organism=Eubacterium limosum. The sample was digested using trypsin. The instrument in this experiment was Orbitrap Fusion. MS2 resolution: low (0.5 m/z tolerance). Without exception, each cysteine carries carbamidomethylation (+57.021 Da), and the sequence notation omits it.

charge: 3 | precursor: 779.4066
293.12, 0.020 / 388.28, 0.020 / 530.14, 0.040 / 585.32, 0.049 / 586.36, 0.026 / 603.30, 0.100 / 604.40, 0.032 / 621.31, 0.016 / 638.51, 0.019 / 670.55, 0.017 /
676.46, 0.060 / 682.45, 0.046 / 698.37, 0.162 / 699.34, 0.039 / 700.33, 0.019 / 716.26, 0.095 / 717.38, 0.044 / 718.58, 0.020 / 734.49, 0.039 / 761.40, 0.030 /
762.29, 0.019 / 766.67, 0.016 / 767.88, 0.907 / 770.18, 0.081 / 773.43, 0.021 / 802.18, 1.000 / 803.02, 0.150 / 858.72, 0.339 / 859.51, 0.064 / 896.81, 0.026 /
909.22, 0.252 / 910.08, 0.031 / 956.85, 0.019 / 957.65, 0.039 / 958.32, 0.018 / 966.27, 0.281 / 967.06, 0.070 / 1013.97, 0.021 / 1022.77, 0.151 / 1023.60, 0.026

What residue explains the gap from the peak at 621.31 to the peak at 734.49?
A gap of 113.18 fits leucine or isoleucine (L/I), residue mass 113.08.

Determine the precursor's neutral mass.
That works out to 2335.198 Da: (m/z − 1.00728) × 3.

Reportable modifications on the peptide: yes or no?
No.

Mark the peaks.
603.30 y5 | 802.18 y14++ | 858.72 y15++ +I | 909.22 y16++ +T | 966.27 y17++ +N | 1022.77 y18++ +L | 293.12 b2 +EY | 621.31 b5 +LNT | 734.49 b6 +I | 585.32 y5-H2O | 388.28 b3-H2O | 716.26 y12++ or b6-H2O | 604.40 y5 13C

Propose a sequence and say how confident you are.
#1 EYLNTIGDCVLVIKDDDIIK: 99%

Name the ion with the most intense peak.
Peak at m/z 802.18, assigned y14++: the last 14 residues (GDCVLVIKDDDIIK), charge 2+.